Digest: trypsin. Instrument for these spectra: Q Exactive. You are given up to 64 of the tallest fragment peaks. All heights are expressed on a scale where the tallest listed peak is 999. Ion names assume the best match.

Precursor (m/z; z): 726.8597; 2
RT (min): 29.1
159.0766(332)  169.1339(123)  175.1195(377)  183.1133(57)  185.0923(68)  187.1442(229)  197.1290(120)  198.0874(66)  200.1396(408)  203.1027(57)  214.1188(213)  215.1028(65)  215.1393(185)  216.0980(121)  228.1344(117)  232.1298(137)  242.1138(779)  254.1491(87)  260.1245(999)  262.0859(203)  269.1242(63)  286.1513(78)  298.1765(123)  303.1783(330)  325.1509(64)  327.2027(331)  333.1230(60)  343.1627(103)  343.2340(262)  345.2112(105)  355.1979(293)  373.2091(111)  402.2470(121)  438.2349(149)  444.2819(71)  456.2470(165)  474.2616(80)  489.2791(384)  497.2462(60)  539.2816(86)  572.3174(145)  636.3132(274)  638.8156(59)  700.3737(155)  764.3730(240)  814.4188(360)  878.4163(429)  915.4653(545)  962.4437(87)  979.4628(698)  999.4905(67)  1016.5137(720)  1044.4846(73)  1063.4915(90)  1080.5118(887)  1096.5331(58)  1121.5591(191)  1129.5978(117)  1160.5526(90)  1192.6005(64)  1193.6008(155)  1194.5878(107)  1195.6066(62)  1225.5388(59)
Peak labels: 175.1195 = y1 +R, 303.1783 = y2 +Q, 402.2470 = y3 +V, 489.2791 = y4 +S, 636.3132 = y5 +M(+15.99), 764.3730 = y6 +Q, 878.4163 = y7 +N, 979.4628 = y8 +T, 1080.5118 = y9 +T, 1193.6008 = y10 +L, 159.0766 = b2 +TG, 260.1245 = b3 +T, 373.2091 = b4 +L, 474.2616 = b5 +T, 286.1513 = y2-NH3, 572.3174 = y5-CH4SO, 700.3737 = y6-CH4SO, 814.4188 = y7-CH4SO, 915.4653 = y8-CH4SO, 962.4437 = y8-NH3, 1016.5137 = y9-CH4SO, 1063.4915 = y9-NH3, 1129.5978 = y10-CH4SO, 638.8156 = y11-H2O^2, 242.1138 = b3-H2O, 355.1979 = b4-H2O, 456.2470 = b5-H2O, 232.1298 = a3, 345.2112 = a4, 185.0923 = TT-H2O internal, 187.1442 = TL-CO internal, 197.1290 = TL-H2O internal, 198.0874 = TN-H2O internal, 200.1396 = VQ-CO internal, 203.1027 = TT internal, 215.1393 = TL internal, 216.0980 = TN internal, 228.1344 = VQ internal
Ranking:
- TGTLTTNQM(+15.99)SVQR [99%]
Modifications: oxidation on M9
Elemental formula: C57H101N19O23S
Mass error: +0.7 ppm
Neutral mass: 1451.705 Da